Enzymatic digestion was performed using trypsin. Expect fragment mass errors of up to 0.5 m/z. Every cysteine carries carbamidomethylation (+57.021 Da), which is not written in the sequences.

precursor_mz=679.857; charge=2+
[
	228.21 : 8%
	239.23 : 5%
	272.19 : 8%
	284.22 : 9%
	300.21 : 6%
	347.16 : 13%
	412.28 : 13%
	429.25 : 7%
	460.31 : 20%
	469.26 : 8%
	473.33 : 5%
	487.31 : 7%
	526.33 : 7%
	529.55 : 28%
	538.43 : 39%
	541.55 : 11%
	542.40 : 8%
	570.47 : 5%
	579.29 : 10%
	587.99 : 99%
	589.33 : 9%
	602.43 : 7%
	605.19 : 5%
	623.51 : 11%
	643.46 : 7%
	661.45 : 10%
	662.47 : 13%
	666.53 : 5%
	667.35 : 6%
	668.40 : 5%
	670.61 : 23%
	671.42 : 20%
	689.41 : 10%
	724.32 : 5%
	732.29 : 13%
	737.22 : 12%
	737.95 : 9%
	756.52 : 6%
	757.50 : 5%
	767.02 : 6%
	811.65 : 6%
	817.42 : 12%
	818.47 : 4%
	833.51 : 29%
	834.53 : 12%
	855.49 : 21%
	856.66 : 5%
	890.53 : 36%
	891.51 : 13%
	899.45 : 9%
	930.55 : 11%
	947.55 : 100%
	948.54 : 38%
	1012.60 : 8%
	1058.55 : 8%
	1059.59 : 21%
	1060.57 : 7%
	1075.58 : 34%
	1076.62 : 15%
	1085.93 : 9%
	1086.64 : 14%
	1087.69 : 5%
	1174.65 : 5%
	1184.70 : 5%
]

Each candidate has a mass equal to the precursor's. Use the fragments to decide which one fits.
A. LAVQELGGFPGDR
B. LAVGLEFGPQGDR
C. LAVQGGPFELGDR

It is C, LAVQGGPFELGDR.

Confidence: 99%
Annotated peaks: 347.16 y3, 460.31 y4, 589.33 y5, 833.51 y7, 890.53 y8, 947.55 y9, 1075.58 y10, 538.43 y10^2, 1174.65 y11, 587.99 y11^2, 284.22 b3, 412.28 b4, 469.26 b5, 526.33 b6, 899.45 b9, 1012.60 b10, 1184.70 b12, 272.19 y2-H2O, 930.55 y9-NH3, 1058.55 y10-NH3, 623.51 b7 or y12^2, 834.53 y7 isotope, 891.51 y8 isotope, 948.54 y9 isotope, 1076.62 y10 isotope